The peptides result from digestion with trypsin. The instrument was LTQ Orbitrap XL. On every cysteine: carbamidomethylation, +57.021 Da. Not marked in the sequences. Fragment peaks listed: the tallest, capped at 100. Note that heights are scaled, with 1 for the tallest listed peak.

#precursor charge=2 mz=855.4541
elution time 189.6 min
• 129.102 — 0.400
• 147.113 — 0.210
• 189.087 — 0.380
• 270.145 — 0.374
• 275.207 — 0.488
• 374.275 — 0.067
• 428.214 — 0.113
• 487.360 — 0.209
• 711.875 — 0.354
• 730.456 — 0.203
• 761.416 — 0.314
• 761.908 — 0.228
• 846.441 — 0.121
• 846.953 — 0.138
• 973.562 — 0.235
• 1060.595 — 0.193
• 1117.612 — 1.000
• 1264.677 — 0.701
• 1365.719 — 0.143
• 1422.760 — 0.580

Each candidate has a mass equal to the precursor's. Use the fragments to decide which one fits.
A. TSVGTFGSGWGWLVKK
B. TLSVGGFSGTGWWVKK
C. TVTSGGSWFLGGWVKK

A (TSVGTFGSGWGWLVKK). Count the b and y ions that match: 14 for A, 3 for B and 4 for C.

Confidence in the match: 99%
Peak identities: 147.113 = y1 | 275.207 = y2 | 374.275 = y3 | 487.360 = y4 | 730.456 = y6 | 973.562 = y8 | 1060.595 = y9 | 1117.612 = y10 | 1264.677 = y11 | 1365.719 = y12 | 1422.760 = y13 | 711.875 = y13(2+) | 761.416 = y14(2+) | 189.087 = b2 | 129.102 = y1-18 | 270.145 = b3-18 | 428.214 = b5-18 | 846.441 = precursor-18(2+) | 846.953 = precursor-17(2+)